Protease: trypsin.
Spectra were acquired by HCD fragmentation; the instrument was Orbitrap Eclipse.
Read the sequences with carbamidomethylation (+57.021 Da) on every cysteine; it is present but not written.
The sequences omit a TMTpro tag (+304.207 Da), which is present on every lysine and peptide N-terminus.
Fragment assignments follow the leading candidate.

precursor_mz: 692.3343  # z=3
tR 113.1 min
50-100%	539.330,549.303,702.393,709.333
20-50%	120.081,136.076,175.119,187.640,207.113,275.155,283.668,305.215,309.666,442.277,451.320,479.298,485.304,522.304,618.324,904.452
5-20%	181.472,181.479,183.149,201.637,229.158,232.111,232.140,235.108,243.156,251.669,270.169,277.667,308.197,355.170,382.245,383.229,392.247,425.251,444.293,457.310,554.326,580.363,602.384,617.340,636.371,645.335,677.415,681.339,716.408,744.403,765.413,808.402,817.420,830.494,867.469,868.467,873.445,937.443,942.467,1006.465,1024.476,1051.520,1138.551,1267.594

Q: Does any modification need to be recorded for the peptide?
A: Yes, as follows: oxidation on M2.

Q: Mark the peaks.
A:
- y1, 175.119
- y2, 232.140
- y4, 442.277
- y5, 539.330
- y5++, 270.169
- y6, 702.393
- y7, 817.420
- y8, 904.452
- y9, 1051.520
- y10, 1138.551
- y11, 1267.594
- b2, 549.303
- b3, 709.333
- b4, 808.402
- b5, 937.443
- b6, 1024.476
- y4-NH3, 425.251
- y5-NH3, 522.304
- b2-CH4SO, 485.304
- b3-CH4SO, 645.335
- b4-CH4SO, 744.403
- b5-CH4SO, 873.445
- b6-H2O, 1006.465
- a3, 681.339
- internal SF-CO, 207.113
- internal SF, 235.108
- internal PPL, 308.197
- immonium F, 120.081
- immonium Y, 136.076
- intact tag, 305.215

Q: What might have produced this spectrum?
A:
1) PM(+15.99)CVESFSDYPPLGR (high)
2) P(+15.99)MCVESFSDYPPLGR (very low)

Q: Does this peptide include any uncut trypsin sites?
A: None were missed.

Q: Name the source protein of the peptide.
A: Elongation factor 1-alpha 1 (EEF1A1, P68104, Homo sapiens), residues 409 to 423 (shared; other genes: 2).

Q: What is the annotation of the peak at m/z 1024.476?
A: The peak at m/z 1024.476 is assigned to b6, which represents the first 6 residues (PMCVES), charge 1+.

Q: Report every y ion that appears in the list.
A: y1, y2, y4, y5, y6, y7, y8, y9, y10 and y11.